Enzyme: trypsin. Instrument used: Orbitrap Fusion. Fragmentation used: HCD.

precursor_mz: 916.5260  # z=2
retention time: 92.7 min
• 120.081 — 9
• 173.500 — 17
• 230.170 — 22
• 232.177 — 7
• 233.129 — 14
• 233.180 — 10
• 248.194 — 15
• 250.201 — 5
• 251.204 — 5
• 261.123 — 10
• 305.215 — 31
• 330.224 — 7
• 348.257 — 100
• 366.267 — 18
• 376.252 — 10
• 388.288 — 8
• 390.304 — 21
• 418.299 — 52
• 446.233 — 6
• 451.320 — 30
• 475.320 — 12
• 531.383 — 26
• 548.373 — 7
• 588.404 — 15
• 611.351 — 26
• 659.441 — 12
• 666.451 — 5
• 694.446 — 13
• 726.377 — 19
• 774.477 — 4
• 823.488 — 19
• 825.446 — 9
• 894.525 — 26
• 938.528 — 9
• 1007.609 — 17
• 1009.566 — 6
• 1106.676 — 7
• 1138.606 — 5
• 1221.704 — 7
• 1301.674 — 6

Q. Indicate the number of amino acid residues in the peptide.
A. 10 residues in total.

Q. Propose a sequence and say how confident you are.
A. [TMTpro]-LLYEALVDC[Carbamidomethyl]K[TMTpro] (99%)

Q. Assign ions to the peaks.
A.
tag ion 305.215
a1 390.304
b1 418.299
y1 451.320
b2 531.383
y2 611.351
a3 666.451
b3 694.446
y3 726.377
b4 823.488
y4 825.446
b5 894.525
y5 938.528
b6 1007.609
y6 1009.566
b7 1106.676
y7 1138.606
b8 1221.704
y8 1301.674

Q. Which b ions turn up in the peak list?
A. b1, b2, b3, b4, b5, b6, b7 and b8.

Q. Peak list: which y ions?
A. y1, y2, y3, y4, y5, y6, y7 and y8.

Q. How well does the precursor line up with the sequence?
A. Theoretical m/z 916.5278; mass error -2.0 ppm.